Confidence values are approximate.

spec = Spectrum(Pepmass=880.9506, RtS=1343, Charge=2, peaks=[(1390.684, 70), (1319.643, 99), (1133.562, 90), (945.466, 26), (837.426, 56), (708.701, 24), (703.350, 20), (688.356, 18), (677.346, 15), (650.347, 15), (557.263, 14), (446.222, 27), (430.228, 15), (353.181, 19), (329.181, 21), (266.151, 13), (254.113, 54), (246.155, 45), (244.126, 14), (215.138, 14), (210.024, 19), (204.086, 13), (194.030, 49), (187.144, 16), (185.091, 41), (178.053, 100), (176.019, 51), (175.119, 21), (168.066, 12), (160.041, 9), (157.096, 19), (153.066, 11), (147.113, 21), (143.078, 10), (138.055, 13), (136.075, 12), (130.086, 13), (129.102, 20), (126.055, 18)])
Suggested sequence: SPSVASVTTEVKEPSDK
Estimated confidence: secure
Close rivals: n/a
Explained intensity: 51% | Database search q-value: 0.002 | Species: Apis mellifera | Measured neutral mass: 1759.887 Da | Order taken from the database: S3-V4, S6-V7, T8-V11, K12-E13, P14-D16
Fragment annotation:
mz,ion
129.102,y1-H2O
130.086,y1-NH3
147.113,y1
157.096,a2
185.091,b2
244.126,a3
254.113,b3-H2O
353.181,b4-H2O
446.222,y4
557.263,y5-H2O
703.350,y6
837.426,y16++
1133.562,y10
1319.643,y12
1390.684,y13

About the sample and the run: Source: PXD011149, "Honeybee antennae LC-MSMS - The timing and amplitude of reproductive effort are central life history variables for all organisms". The biological material was derived from Apis mellifera. The peptides result from digestion with trypsin. Instrument = Q Exactive.